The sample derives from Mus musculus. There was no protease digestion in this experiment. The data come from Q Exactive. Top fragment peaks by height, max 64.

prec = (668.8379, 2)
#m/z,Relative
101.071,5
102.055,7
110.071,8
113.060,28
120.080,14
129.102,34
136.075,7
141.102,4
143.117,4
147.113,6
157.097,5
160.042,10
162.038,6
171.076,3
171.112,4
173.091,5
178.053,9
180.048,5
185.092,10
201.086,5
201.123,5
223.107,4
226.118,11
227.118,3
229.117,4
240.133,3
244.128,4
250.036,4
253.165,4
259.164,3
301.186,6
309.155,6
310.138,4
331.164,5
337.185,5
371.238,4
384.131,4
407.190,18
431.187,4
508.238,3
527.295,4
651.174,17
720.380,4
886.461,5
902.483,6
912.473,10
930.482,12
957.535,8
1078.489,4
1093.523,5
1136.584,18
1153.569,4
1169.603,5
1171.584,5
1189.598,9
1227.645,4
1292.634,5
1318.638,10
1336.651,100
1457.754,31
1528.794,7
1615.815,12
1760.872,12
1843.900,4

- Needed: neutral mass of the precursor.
  1335.661 Da [(m/z − 1.00728) × 2].

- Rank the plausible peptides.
  AELRAKC[+57.0215]TPSGF
Reliability: 0.99

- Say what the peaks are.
    102.055 immonium E
  120.080 immonium F
  173.091 a_2
  201.086 b_2
  223.107 y_2
  310.138 y_3
  407.190 y_4
  508.238 y_5
  902.483 a_8
  912.473 b_8-H2O
  930.482 b_8
  1136.584 y_10
  1153.569 b_11-H2O
  1171.584 b_11

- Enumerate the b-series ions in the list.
  b2, b8 and b11.

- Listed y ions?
  y2, y3, y4, y5 and y10.